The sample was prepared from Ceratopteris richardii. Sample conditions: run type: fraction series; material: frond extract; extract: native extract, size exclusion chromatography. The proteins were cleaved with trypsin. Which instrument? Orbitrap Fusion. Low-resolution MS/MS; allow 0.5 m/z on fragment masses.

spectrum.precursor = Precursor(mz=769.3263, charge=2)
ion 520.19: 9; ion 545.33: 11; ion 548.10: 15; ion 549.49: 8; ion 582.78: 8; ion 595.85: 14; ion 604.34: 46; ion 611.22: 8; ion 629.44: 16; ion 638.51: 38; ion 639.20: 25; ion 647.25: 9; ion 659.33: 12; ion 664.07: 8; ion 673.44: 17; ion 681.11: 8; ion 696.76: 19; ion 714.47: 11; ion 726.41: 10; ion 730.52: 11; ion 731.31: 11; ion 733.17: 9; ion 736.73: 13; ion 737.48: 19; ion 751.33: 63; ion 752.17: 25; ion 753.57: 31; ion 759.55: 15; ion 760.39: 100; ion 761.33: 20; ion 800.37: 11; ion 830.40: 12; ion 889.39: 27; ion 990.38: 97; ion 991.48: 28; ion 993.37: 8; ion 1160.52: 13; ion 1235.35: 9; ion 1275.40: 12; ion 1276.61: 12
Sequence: FDDGLTESQM(+15.99)LEH
Est. probability: 99%
Alternative assignments: n/a
Elemental formula: C64H96N16O26S
Calculated mass: 1536.6402 Da
Precursor error: -1.4 ppm
Explained intensity: 33%
Bond coverage: 6 of 12
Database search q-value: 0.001
Species: Ceratopteris richardii
Residues the ladder does not order: F1-D2, G4-L5, E7-S8, M10-H13
Labelled peaks:
a5	520.19
y4	545.33
b5	548.10
y11++	638.51
y5	673.44
y7	889.39
y8	990.38
y8 isotope	991.48
b9	993.37
y10	1160.52
y11	1275.40